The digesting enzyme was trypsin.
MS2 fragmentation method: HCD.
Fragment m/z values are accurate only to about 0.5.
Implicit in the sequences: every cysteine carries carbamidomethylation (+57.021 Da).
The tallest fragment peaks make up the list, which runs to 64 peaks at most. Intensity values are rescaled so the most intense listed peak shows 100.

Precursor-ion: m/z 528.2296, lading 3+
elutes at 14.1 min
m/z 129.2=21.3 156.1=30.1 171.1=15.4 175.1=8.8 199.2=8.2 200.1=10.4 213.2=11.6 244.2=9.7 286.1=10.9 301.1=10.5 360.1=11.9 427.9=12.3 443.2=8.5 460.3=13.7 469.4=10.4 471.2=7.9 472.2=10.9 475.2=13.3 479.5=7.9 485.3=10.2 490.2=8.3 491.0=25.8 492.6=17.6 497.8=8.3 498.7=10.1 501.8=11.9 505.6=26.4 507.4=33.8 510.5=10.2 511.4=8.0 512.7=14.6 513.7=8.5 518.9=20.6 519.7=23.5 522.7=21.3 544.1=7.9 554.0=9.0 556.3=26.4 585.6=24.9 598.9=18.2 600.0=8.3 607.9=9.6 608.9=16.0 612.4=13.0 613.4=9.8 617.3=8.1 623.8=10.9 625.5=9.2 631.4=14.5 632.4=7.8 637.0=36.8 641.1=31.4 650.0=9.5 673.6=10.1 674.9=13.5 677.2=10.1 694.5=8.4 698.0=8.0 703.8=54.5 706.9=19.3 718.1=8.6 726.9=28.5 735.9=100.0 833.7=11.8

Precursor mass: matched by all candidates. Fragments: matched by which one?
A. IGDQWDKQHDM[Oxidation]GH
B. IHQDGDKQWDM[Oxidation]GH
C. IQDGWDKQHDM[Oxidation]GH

A: IGDQWDKQHDM[Oxidation]GH. The b and y ion matches total 11 for A, 5 for B and 9 for C.

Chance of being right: 99%
Annotated peaks: y1 156.1, y9^2 585.6, y11^2 706.9, b2 171.1, y4 475.2, y5 or b10^2 612.4, y3 360.1, y2 213.2, b3 286.1